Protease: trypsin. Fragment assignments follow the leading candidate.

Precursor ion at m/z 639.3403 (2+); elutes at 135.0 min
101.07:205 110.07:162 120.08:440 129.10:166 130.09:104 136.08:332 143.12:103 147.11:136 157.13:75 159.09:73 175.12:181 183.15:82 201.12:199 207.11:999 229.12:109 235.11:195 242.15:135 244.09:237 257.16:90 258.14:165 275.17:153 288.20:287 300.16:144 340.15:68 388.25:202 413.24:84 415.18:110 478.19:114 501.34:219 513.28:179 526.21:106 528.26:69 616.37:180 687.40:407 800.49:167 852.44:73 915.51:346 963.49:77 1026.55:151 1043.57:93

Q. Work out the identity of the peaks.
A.
m/z 147.11: y1 +K
m/z 275.17: y2 +Q
m/z 388.25: y3 +L
m/z 501.34: y4 +I
m/z 616.37: y5 +D
m/z 687.40: y6 +A
m/z 800.49: y7 +I
m/z 915.51: y8 +D
m/z 1043.57: y9 +Q
m/z 235.11: b2 +SF
m/z 478.19: b4 +QD
m/z 129.10: y1-H2O
m/z 130.09: y1-NH3
m/z 257.16: y2-H2O
m/z 258.14: y2-NH3
m/z 1026.55: y9-NH3
m/z 513.28: y9-H2O 2+
m/z 207.11: a2
m/z 201.12: internal DI-CO
m/z 229.12: internal DI
m/z 242.15: internal LQ
m/z 244.09: internal QD
m/z 300.16: internal DIA
m/z 413.24: internal IADI
m/z 415.18: internal DIAD
m/z 101.07: immonium Q
m/z 120.08: immonium F

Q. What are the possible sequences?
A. SFQDIADILQK
Probability correct: 99%
Could also be: -

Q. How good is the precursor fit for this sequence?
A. A theoretical m/z of 639.3404 puts the error at -0.2 ppm.

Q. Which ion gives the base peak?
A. Identity of m/z 207.11: a2 - the first 2 residues (SF), charge 1+, minus CO.

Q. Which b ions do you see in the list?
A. b2 and b4.

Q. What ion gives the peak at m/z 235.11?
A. The signal at m/z 235.11 is annotated b2: the first 2 residues (SF), charge 1+.